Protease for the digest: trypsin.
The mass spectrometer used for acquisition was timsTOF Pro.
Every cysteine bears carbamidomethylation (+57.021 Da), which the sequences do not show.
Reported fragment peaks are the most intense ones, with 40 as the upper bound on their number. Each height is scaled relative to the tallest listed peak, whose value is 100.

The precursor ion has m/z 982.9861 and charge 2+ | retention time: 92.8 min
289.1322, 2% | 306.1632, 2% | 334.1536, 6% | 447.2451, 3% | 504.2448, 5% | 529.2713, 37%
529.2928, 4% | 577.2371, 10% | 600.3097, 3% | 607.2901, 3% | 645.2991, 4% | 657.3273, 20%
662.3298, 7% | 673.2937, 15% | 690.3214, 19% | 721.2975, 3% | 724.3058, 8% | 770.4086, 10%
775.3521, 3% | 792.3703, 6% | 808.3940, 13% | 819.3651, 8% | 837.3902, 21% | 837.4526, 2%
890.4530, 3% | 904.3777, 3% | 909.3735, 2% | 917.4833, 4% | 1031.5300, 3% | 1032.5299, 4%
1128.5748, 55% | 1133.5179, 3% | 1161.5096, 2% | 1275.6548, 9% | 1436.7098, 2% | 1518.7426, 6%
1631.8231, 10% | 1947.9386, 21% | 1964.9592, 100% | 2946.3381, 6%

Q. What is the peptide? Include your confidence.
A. WFINEFPNFIQPEAGR
Confidence: firm

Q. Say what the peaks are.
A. {"y5": 529.2713, "y6": 657.3273, "y7": 770.4086, "y8": 917.4833, "y9": 1031.5300, "y10": 1128.5748, "y11": 1275.6548, "y13": 1518.7426, "y14": 1631.8231, "b2": 334.1536, "b3": 447.2451, "b5": 690.3214, "b6": 837.3902, "b11": 1436.7098, "b5-NH3": 673.2937, "a2": 306.1632, "a5": 662.3298, "p": 1964.9592, "internal FINE": 504.2448, "internal PNFIQ": 600.3097}

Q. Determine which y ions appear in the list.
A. y5, y6, y7, y8, y9, y10, y11, y13 and y14.

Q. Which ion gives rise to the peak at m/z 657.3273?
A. The ion observed at m/z 657.3273 is y6. It represents the last 6 residues (QPEAGR), charge 1+.

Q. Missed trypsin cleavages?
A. The peptide contains none.